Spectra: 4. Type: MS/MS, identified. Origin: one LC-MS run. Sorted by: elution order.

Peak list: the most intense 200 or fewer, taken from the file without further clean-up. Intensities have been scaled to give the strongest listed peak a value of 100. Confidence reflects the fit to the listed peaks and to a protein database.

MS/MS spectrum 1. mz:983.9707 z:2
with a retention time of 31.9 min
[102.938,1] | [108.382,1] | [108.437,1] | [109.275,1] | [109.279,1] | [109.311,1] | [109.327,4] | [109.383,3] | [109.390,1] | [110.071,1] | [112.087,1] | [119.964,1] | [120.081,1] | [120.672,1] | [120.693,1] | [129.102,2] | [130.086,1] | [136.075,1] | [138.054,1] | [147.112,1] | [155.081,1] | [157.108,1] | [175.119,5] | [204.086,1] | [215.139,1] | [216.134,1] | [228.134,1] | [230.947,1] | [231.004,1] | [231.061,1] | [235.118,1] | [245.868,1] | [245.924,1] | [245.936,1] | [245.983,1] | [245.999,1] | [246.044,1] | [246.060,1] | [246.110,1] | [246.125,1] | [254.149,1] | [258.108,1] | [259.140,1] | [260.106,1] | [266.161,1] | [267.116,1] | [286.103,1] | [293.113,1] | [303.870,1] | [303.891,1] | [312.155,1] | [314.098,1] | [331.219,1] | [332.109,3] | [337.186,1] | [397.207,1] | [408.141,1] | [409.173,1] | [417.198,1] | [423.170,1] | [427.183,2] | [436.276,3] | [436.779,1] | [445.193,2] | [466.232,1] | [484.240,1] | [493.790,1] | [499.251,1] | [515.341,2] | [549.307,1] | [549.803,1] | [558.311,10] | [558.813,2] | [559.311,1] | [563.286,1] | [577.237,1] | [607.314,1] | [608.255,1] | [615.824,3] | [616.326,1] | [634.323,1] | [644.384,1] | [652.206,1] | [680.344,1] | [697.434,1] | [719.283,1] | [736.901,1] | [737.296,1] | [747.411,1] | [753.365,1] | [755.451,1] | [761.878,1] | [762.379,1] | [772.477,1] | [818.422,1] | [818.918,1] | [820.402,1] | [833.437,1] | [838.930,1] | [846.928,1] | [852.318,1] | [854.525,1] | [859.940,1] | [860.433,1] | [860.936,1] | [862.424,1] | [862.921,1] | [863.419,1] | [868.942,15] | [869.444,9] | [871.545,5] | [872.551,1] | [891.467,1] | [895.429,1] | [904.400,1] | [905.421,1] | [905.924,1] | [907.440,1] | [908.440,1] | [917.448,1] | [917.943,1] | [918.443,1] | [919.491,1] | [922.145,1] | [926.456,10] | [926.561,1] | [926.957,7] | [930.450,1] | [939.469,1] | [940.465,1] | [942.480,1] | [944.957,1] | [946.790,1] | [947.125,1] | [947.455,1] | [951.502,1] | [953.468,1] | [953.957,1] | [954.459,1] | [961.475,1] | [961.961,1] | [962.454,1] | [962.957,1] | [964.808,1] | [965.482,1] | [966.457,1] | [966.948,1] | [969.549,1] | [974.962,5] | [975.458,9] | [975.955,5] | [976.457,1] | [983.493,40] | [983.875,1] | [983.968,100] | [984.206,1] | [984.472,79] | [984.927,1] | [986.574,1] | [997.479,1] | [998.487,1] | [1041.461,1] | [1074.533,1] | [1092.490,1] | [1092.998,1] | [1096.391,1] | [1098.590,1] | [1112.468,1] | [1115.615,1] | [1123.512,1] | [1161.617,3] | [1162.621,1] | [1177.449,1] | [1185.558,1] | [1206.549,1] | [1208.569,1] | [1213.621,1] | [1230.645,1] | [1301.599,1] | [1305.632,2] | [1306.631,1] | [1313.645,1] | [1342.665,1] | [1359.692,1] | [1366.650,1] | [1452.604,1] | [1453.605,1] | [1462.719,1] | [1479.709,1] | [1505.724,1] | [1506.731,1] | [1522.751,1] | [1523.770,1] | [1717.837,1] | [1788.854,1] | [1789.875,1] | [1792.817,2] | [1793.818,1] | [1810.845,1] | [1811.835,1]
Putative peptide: DDTIYEDEDVKEAIRR
Probability correct: 0.99
Chemical formula: C82H131N23O33
Fragment matches:
112.09,immonium R-17
136.08,immonium Y
157.11,y1-18
175.12,y1
215.14,internal TI
231.06,b2
293.11,internal YE
314.10,b3-18
331.22,y2
332.11,b3
408.14,internal YED
417.20,a4
427.18,b4-18
445.19,b4
493.79,y8^2
515.34,y4
549.31,y9-18^2
549.80,y9-18^2 iso1
558.31,y9^2
558.81,y9^2 iso1
559.31,y9^2 iso2
607.31,y10-17^2
608.26,b5
615.82,y10^2
616.33,y10^2 iso1
644.38,y5
680.34,y11^2
719.28,b6-18
737.30,b6
753.37,y12-17^2
755.45,y6-17
761.88,y12^2
762.38,y12^2 iso1
772.48,y6
818.42,y13^2
818.92,y13^2 iso1
852.32,b7
854.53,y7-17
859.94,y14-18^2
860.43,y14-17^2
860.94,y14-17^2 iso1
868.94,y14^2
869.44,y14^2 iso1
871.55,y7
872.55,y7 iso1
917.45,y15-18^2
917.94,y15-17^2
918.44,y15-17^2 iso1
926.46,y15^2
926.96,y15^2 iso1
969.55,y8-17
974.96,parent-18^2
975.46,parent-17^2
975.96,parent-17^2 iso1
976.46,parent-17^2 iso2
983.97,parent^2
984.47,parent^2 iso1
986.57,y8
1096.39,b9
1098.59,y9-17
1115.62,y9
1177.45,b10-18
1213.62,y10-17
1230.65,y10
1342.67,y11-17
1359.69,y11
1452.60,b12
1453.61,b12 iso1
1505.72,y12-17
1506.73,y12-17 iso1
1522.75,y12
1792.82,b15
1793.82,b15 iso1

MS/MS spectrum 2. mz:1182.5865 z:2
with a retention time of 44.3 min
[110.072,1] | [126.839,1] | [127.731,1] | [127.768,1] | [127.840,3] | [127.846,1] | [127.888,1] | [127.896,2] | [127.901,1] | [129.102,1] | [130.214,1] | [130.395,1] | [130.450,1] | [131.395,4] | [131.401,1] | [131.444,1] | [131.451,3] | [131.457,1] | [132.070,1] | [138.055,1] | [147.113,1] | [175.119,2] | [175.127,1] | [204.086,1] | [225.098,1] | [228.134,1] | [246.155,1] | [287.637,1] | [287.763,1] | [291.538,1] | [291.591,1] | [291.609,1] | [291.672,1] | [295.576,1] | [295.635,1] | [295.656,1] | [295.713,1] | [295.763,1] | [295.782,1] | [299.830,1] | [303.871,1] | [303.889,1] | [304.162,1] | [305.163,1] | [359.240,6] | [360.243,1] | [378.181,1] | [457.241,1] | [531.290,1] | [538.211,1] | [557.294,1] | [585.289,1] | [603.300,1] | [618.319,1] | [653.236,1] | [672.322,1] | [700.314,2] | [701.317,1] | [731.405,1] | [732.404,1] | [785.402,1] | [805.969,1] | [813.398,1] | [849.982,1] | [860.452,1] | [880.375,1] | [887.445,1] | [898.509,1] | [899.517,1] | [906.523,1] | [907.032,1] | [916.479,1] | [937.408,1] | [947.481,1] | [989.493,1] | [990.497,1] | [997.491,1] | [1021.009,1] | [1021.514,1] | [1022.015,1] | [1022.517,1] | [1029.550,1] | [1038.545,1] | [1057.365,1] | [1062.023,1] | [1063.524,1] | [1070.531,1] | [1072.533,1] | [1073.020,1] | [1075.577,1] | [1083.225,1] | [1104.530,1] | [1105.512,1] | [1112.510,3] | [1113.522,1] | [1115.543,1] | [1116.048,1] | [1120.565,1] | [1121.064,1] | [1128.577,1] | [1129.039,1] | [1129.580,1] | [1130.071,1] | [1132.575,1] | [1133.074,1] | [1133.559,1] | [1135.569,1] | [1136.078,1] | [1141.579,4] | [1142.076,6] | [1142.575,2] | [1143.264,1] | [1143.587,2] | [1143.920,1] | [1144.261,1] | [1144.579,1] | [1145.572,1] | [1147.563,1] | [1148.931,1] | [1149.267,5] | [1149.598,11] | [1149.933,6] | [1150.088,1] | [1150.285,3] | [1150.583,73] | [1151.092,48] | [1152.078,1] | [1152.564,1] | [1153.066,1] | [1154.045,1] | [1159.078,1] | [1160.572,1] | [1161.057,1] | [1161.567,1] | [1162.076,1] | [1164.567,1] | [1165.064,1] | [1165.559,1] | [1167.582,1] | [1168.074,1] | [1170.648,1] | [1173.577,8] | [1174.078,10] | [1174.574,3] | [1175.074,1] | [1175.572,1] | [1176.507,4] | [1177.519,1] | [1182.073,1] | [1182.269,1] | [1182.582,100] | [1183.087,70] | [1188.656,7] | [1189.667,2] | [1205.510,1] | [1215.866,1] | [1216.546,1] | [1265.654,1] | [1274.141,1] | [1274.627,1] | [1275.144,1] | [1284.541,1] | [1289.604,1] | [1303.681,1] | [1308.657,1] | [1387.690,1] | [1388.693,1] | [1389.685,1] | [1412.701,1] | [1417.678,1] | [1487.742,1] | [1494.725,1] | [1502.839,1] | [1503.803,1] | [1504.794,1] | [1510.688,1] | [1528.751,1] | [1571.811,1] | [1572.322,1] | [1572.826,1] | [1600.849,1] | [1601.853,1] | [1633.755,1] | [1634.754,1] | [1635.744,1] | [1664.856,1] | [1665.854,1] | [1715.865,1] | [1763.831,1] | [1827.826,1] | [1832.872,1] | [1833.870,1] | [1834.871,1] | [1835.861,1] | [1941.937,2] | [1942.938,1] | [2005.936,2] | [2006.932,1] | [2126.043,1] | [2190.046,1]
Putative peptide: SHFGRDLM[Oxidation]TDLKSEISGDLAR
Probability correct: 0.90
Chemical formula: C99H162N30O35S
Fragment matches:
110.07,immonium H
175.12,y1
225.10,b2
246.16,y2
359.24,y3
360.24,y3 iso1
457.24,y4-17
531.29,y5
557.29,a5
585.29,b5
618.32,y6
672.32,a6
700.31,b6
701.32,b6 iso1
731.41,y7
732.40,y7 iso1
785.40,a7
813.40,b7
860.45,y8
947.48,y9
997.49,b9-64
1038.55,y19-64^2
1062.02,y19-17^2
1070.53,y19^2
1075.58,y10
1112.51,b10-64
1113.52,b10-64 iso1
1150.58,parent-64^2
1151.09,parent-64^2 iso1
1170.65,y11-18
1173.58,parent-18^2
1174.08,parent-18^2 iso1
1174.57,parent-18^2 iso2
1175.07,parent-18^2 iso3
1176.51,b10
1177.52,b10 iso1
1182.58,parent^2
1183.09,parent^2 iso1
1188.66,y11
1189.67,y11 iso1
1289.60,b11
1303.68,y12
1387.69,y13-17
1388.69,y13-17 iso1
1389.69,y13-17 iso2
1417.68,b12
1600.85,y15-64
1601.85,y15-64 iso1
1633.76,b14
1634.75,b14 iso1
1635.74,b14 iso2
1664.86,y15
1665.85,y15 iso1
1833.87,b16
1834.87,b16 iso1
1835.86,b16 iso2
1941.94,b18-64
1942.94,b18-64 iso1
2005.94,b18
2006.93,b18 iso1
2126.04,b20-64
2190.05,b20
Probable second peptide in the scan: LC[Carbamidomethyl]TVATLRETYGEM[Oxidation]ADC[Carbamidomethyl]C[Carbamidomethyl]AK (2+), giving y1 147.11, y3 378.18, y4 538.21, y5 653.24, b11 1308.66, b13 1494.73, b16 1827.83

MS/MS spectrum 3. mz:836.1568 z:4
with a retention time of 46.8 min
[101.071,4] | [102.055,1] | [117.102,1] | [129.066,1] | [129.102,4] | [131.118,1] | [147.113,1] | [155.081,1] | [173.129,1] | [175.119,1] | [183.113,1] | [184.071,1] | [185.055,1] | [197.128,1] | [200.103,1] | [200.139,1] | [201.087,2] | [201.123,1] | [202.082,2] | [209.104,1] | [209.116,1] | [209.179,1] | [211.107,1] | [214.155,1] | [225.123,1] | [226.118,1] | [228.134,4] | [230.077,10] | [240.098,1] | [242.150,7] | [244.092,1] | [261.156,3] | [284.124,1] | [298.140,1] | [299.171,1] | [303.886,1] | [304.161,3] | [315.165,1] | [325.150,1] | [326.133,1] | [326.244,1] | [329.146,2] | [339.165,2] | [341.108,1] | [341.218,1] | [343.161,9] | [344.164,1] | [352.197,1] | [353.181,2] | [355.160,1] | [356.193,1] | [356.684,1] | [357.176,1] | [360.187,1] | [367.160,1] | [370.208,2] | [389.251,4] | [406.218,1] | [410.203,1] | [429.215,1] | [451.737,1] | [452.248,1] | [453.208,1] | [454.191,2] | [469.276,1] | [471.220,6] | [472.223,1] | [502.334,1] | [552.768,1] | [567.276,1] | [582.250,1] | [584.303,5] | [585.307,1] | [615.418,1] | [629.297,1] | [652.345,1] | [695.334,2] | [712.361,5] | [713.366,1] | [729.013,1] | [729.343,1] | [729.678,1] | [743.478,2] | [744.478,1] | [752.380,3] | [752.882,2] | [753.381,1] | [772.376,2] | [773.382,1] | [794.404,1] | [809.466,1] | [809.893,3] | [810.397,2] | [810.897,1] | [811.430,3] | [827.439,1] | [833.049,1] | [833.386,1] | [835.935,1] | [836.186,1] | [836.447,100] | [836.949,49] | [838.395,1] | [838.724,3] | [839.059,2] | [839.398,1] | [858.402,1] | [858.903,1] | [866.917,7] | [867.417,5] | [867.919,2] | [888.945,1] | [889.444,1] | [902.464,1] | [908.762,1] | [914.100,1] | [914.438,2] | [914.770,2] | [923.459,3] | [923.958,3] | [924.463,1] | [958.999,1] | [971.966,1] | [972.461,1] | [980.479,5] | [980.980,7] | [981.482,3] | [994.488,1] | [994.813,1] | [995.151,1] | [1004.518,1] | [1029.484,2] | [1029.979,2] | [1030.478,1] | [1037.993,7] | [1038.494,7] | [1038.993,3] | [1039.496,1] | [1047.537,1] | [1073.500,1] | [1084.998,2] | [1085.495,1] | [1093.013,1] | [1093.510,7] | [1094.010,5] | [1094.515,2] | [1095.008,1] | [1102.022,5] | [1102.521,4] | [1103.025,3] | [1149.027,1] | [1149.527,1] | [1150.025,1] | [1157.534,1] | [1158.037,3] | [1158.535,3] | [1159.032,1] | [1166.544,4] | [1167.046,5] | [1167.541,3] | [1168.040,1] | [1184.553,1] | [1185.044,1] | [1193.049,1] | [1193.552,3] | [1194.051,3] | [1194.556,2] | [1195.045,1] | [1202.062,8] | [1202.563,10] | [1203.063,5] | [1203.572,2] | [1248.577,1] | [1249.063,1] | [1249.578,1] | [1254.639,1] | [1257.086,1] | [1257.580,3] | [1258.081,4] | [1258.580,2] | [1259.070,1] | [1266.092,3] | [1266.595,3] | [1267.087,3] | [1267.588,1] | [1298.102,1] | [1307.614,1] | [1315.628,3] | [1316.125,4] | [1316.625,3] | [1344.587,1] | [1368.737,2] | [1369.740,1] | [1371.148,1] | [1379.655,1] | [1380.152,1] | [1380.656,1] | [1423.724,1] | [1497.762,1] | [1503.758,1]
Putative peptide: NDLQLQVQAEQDNLNDAEERC[Carbamidomethyl]DQLIKNK
Probability correct: 0.99
Chemical formula: C136H225N43O53S
Fragment matches:
101.07,immonium Q
102.06,immonium E
129.10,y1-18
147.11,y1
200.10,internal QA
200.14,internal QV-28
201.09,internal AE
202.08,a2
214.16,internal LQ-28
228.13,internal QV
230.08,b2
242.15,internal LQ
244.09,internal QD
261.16,y2
299.17,internal VQA
315.17,a3
325.15,b3-18
326.13,b3-17
329.15,internal QAE
341.22,internal LQV
343.16,b3
344.16,b3 iso1
356.19,internal QVQ
357.18,internal DLQ
370.21,internal QLQ
389.25,y3
453.21,b4-18
454.19,b4-17
469.28,internal QLQV
471.22,b4
472.22,b4 iso1
502.33,y4
567.28,b5-17
584.30,b5
585.31,b5 iso1
615.42,y5
652.35,y10^2
695.33,b6-17
712.36,b6
713.37,b6 iso1
743.48,y6
744.48,y6 iso1
752.38,y12^2
752.88,y12^2 iso1
753.38,y12^2 iso2
794.40,b7-17
809.89,y13^2
810.40,y13^2 iso1
810.90,y13^2 iso2
811.43,b7
858.40,y14-17^2
858.90,y14-17^2 iso1
866.92,y14^2
867.42,y14^2 iso1
867.92,y14^2 iso2
923.46,y15^2
923.96,y15^2 iso1
924.46,y15^2 iso2
971.97,y16-17^2
972.46,y16-17^2 iso1
980.48,y16^2
980.98,y16^2 iso1
981.48,y16^2 iso2
1029.48,y17-17^2
1029.98,y17-17^2 iso1
1030.48,y17-17^2 iso2
1037.99,y17^2
1038.49,y17^2 iso1
1038.99,y17^2 iso2
1039.50,y17^2 iso3
1093.01,y18-18^2
1093.51,y18-17^2
1094.01,y18-17^2 iso1
1094.52,y18-17^2 iso2
1095.01,y18-17^2 iso3
1102.02,y18^2
1102.52,y18^2 iso1
1103.03,y18^2 iso2
1157.53,y19-18^2
1158.04,y19-17^2
1158.54,y19-17^2 iso1
1159.03,y19-17^2 iso2
1166.54,y19^2
1167.05,y19^2 iso1
1167.54,y19^2 iso2
1168.04,y19^2 iso3
1193.05,y20-18^2
1193.55,y20-17^2
1194.05,y20-17^2 iso1
1194.56,y20-17^2 iso2
1202.06,y20^2
1202.56,y20^2 iso1
1203.06,y20^2 iso2
1203.57,y20^2 iso3
1257.09,y21-18^2
1257.58,y21-17^2
1258.08,y21-17^2 iso1
1258.58,y21-17^2 iso2
1259.07,y21-17^2 iso3
1266.09,y21^2
1266.60,y21^2 iso1
1267.09,y21^2 iso2
1267.59,y21^2 iso3
1315.63,y22^2
1316.13,y22^2 iso1
1316.63,y22^2 iso2
1371.15,y23-17^2
1379.66,y23^2
1380.15,y23^2 iso1
1380.66,y23^2 iso2
1503.76,y12

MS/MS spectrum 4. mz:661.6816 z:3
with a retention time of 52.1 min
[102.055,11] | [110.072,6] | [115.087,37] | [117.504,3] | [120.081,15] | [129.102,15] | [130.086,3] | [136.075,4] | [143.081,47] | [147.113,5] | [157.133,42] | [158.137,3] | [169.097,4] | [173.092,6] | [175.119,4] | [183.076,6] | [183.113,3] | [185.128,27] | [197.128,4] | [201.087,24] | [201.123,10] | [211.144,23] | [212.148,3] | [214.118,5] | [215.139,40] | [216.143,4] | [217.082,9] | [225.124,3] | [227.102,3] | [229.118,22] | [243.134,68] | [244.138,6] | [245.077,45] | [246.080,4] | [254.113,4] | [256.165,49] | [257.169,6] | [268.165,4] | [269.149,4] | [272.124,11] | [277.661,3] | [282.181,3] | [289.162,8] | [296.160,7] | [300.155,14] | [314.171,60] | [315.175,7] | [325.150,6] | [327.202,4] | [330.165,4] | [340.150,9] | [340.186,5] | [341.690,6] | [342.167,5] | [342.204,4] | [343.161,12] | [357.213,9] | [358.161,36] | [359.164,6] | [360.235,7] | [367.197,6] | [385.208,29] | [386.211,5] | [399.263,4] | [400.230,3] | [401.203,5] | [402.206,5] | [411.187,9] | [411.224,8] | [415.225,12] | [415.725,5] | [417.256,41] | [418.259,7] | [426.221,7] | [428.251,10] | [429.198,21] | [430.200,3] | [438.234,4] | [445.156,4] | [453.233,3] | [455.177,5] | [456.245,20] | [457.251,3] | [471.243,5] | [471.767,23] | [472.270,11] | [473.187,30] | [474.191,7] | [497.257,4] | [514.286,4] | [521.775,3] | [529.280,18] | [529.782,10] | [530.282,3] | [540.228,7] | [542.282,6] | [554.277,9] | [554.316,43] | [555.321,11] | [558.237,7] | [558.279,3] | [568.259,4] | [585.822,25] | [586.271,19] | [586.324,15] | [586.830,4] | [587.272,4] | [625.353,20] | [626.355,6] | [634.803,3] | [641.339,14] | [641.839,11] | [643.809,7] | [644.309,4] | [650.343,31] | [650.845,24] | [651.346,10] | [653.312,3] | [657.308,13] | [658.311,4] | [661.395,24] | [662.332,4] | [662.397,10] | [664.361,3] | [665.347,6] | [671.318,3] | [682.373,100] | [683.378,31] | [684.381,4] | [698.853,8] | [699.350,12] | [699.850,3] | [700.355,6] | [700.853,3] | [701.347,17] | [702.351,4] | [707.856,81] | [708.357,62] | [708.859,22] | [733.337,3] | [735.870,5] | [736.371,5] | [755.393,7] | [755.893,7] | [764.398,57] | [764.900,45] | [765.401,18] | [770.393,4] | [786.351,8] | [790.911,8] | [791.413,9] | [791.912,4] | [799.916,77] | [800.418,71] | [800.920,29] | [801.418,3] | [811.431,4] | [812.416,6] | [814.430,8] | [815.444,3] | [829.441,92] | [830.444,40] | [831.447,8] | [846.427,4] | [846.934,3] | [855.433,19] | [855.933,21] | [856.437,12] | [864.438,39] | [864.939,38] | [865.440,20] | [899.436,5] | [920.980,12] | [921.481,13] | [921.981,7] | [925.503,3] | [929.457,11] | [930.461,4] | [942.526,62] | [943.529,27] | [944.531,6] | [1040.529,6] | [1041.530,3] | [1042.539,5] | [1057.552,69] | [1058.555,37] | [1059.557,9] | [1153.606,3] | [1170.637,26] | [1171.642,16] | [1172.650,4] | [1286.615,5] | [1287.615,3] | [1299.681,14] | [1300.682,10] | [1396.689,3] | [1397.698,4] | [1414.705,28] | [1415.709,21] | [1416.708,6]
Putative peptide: AALEAIDELDLFGAHGGRK
Probability correct: 0.99
Chemical formula: C87H139N25O28
Fragment matches:
102.06,immonium E
110.07,immonium H
115.09,a2
120.08,immonium F
129.10,y1-18
130.09,y1-17
143.08,b2
147.11,y1
157.13,internal AL-28
158.14,internal AL-28 iso1
173.09,internal EA-28
183.08,internal EA-18
185.13,internal AL
201.09,internal EA
201.12,internal ID-28
215.14,internal LE-28
216.14,internal LE-28 iso1
217.08,internal DE-28
225.12,internal LE-18
229.12,internal ID
243.13,internal LE
244.14,internal LE iso1
245.08,internal DE
246.08,internal DE iso1
256.17,b3
257.17,b3 iso1
269.15,y5-17^2
277.66,y5^2
296.16,internal ALE-18
300.16,internal AID
314.17,internal ALE
315.18,internal ALE iso1
340.15,internal IDE-18
341.69,y7^2
342.20,internal LDL
357.21,a4
358.16,internal IDE
359.16,internal IDE iso1
360.24,y3
367.20,b4-18
385.21,b4
386.21,b4 iso1
400.23,y4-17
415.23,y8^2
415.73,y8^2 iso1
417.26,y4
418.26,y4 iso1
428.25,a5
429.20,internal EAID
430.20,internal EAID iso1
438.23,b5-18
456.25,b5
457.25,b5 iso1
471.24,internal IDEL
471.77,y9^2
472.27,y9^2 iso1
473.19,internal DELD
474.19,internal DELD iso1
529.28,y10^2
529.78,y10^2 iso1
530.28,y10^2 iso2
554.32,y5
555.32,y5 iso1
585.82,y11^2
586.32,y11^2 iso1
586.83,y11^2 iso2
625.35,y6
626.36,y6 iso1
641.34,y12-18^2
641.84,y12-18^2 iso1
650.34,y12^2
650.85,y12^2 iso1
651.35,y12^2 iso2
665.35,y7-17
682.37,y7
683.38,y7 iso1
684.38,y7 iso2
698.85,y13-18^2
699.35,y13-17^2
699.85,y13-17^2 iso1
707.86,y13^2
708.36,y13^2 iso1
708.86,y13^2 iso2
755.39,y14-18^2
755.89,y14-18^2 iso1
764.40,y14^2
764.90,y14^2 iso1
765.40,y14^2 iso2
790.91,y15-18^2
791.41,y15-18^2 iso1
791.91,y15-18^2 iso2
799.92,y15^2
800.42,y15^2 iso1
800.92,y15^2 iso2
801.42,y15^2 iso3
829.44,y8
830.44,y8 iso1
831.45,y8 iso2
855.43,y16-18^2
855.93,y16-18^2 iso1
856.44,y16-18^2 iso2
864.44,y16^2
864.94,y16^2 iso1
865.44,y16^2 iso2
920.98,y17^2
921.48,y17^2 iso1
921.98,y17^2 iso2
925.50,y9-17
942.53,y9
943.53,y9 iso1
944.53,y9 iso2
1040.53,y10-17
1041.53,y10-17 iso1
1057.55,y10
1058.56,y10 iso1
1059.56,y10 iso2
1153.61,y11-17
1170.64,y11
1171.64,y11 iso1
1172.65,y11 iso2
1299.68,y12
1300.68,y12 iso1
1396.69,y13-18
1397.70,y13-18 iso1
1414.71,y13
1415.71,y13 iso1
1416.71,y13 iso2

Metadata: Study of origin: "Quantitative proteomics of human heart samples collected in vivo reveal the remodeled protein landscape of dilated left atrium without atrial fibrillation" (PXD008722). In terms of species, the sample is from Homo sapiens. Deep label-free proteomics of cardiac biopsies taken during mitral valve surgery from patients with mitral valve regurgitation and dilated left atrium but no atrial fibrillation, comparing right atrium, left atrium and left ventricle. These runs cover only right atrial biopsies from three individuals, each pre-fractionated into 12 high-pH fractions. The sample: material: right atrium biopsy; clinical group: mitral valve regurgitation; fraction: 10. The protein sample was treated with trypsin for digestion. Instrument: Q Exactive, HCD.